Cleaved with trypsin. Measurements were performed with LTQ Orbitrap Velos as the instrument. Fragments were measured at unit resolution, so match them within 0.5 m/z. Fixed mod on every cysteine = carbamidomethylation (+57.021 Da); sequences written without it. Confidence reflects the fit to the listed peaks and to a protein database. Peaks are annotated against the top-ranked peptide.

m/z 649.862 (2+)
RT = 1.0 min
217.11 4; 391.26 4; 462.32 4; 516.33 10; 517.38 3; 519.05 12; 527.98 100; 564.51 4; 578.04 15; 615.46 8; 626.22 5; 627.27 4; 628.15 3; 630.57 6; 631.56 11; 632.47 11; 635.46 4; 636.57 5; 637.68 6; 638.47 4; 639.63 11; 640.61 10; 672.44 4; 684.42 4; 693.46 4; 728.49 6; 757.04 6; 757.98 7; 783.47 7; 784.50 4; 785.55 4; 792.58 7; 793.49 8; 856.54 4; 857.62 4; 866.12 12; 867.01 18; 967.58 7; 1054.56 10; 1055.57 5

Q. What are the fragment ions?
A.
ion	m/z
a2	217.11
y4	516.33
y4 isotope	517.38
y9-H2O++	519.05
y9++	527.98
y5	615.46
b6	684.42
y6	728.49
b7	783.47
b7 isotope	784.50
y7	856.54
y9	1054.56
y9 isotope	1055.57

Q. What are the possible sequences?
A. MLPTQLVNVQR
P(correct): 0.99
Alternatives: none

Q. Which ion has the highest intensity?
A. m/z 527.98 = y9++; the last 9 residues (PTQLVNVQR), charge 2+.

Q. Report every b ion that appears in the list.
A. b6 and b7.

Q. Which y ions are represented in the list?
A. y4, y5, y6, y7 and y9.